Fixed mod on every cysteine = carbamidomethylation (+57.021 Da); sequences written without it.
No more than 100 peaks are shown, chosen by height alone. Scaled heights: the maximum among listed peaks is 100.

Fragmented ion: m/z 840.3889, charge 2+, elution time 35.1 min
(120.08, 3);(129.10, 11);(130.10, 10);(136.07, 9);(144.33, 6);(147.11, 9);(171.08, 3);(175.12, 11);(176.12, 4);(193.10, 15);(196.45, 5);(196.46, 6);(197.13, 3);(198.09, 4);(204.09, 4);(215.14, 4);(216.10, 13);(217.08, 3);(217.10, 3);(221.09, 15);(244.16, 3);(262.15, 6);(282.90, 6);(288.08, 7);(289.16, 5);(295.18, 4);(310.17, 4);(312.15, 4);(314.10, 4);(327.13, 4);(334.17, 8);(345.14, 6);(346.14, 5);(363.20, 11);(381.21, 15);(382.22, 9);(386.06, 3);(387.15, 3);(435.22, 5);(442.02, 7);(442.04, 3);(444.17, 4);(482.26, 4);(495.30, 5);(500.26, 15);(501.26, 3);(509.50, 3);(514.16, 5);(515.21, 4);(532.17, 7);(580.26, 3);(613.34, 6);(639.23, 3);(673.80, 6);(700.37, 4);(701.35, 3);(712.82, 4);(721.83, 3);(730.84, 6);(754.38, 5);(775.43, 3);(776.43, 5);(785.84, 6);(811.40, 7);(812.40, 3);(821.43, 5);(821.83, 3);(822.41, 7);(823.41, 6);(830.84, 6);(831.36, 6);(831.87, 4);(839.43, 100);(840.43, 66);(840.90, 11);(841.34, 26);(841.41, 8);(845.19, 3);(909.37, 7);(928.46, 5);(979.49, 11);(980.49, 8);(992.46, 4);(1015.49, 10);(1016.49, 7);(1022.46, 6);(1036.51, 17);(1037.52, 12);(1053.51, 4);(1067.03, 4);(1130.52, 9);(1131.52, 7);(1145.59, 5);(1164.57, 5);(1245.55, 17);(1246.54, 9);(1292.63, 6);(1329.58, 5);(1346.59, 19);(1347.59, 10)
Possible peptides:
1) GYLTDDSNNSLHTSR (prob. 90%)
Modifications: none | Formula: C68H106N22O28 | Calculated monoisotopic mass: 1678.7547 Da | Precursor error: +5.1 ppm | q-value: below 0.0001 | From protein: FMR1 autosomal homolog 2 (FXR2, A0A671XTU1) | Location: 415-429 | Protein's organism: Sparus aurata | Neutral mass: 1678.763 Da | Stretches of unproven order: G1-Y2
Peak assignments: 136.07 imm. Y | 175.12 y1 | 193.10 a2 | 221.09 b2 | 262.15 y2 | 334.17 b3 | 363.20 y3 | 435.22 b4 | 500.26 y4 | 501.26 y4 M+1 | 613.34 y5 | 673.80 y12²⁺ | 700.37 y6 | 721.83 y13-NH3²⁺ | 831.87 precursor-NH3²⁺ | 928.46 y8 | 1015.49 y9 | 1016.49 y9 M+1 | 1130.52 y10 | 1131.52 y10 M+1 | 1245.55 y11 | 1246.54 y11 M+1 | 1346.59 y12 | 1347.59 y12 M+1

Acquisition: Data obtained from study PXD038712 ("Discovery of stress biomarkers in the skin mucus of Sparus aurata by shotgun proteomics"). Origin (species): Sparus aurata. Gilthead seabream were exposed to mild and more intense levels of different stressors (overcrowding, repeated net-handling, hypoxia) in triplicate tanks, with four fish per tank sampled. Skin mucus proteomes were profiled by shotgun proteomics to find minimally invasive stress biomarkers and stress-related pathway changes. The sample: material: skin mucus; treatment: hypoxia. Peptides were generated by digestion with trypsin. Note that the instrument was Q Exactive.